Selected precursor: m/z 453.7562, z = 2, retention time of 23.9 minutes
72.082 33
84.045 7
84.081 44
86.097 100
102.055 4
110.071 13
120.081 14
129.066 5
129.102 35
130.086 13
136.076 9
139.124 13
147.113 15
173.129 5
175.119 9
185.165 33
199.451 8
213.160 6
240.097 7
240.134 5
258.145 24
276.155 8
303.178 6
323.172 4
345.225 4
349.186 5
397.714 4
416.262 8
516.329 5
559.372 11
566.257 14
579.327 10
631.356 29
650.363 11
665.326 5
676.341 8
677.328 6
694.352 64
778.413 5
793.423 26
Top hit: LVFRDEK [0.99]
Precursor mass error: +0.9 ppm; Matched intensity: 75%; Precursor neutral mass: 905.498 Da; Residues the ladder does not order: F3-R4
Ion assignments:
- Imm-V, 72.08
- Imm-E-H2O, 84.05
- Imm-K-NH3, 84.08
- Imm-L/I, 86.10
- Imm-E, 102.06
- Imm-F, 120.08
- y1-H2O, 129.10
- y1-NH3, 130.09
- y1, 147.11
- a2, 185.17
- b2, 213.16
- y2-H2O, 258.15
- y2, 276.16
- b4, 516.33
- b5, 631.36
- y5-H2O, 676.34
- y5-NH3, 677.33
- y5, 694.35
- y6, 793.42
Probable co-eluting peptide: EQAYAAVR (2+), giving y1 175.12, y3 345.23, y4 416.26, y5 579.33, y6 650.36

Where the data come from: Conditions of this sample: organism: Treponema phagedenis; material: cell pellet. The protein sample was treated with trypsin for digestion. Mass spectrometer used: Q Exactive.